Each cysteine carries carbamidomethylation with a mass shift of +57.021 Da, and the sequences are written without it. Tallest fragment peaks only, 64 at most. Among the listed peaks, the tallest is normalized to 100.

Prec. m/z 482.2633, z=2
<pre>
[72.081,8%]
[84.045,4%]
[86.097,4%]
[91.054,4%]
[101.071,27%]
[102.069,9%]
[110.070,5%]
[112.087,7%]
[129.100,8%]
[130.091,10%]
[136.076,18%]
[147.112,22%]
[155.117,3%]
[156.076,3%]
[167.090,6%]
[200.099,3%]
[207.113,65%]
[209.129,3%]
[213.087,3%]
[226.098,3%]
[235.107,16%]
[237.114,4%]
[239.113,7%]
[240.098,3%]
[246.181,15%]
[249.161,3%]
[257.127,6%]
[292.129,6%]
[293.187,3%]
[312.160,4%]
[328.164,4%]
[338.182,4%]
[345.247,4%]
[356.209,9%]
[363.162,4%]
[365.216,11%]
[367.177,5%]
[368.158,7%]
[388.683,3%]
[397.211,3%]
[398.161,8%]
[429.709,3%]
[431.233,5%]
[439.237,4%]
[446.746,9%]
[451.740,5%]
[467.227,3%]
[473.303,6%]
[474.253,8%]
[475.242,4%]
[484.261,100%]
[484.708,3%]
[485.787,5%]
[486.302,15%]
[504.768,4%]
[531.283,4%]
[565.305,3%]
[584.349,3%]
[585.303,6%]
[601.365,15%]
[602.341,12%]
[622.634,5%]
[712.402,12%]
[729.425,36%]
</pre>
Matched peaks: 147.112 -> y1+, 246.181 -> y2+, 345.247 -> y3+, 473.303 -> y4+, 601.365 -> y5+, 729.425 -> y6+, 365.216 -> y6++, 446.746 -> y7++, 235.107 -> b2+, 363.162 -> b3+, 129.100 -> y1-H2O+, 712.402 -> y6-NH3+, 207.113 -> a2+, 72.081 -> Imm-V, 84.045 -> Imm-Q-NH3, 101.071 -> Imm-Q, 136.076 -> Imm-Y
Best match: AYQQQVVK - 99%
Mods: none; Theoretical neutral mass: 962.5185 Da; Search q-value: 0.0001; Residues whose order the peaks leave open: none

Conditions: Organism of origin: Pseudomonas taiwanensis. The study tests whether the three respiratory-chain NADH dehydrogenases of the obligate aerobe Pseudomonas taiwanensis are essential, and how knocking out their genes affects physiology and metabolism. Proteomes of wild type and knockout strains were sampled at early, mid and late exponential growth. Recorded for this sample: strain: VLB120; material: cells. Digestion protease: trypsin. Spectra from 6550 iFunnel Q-TOF LC/MS.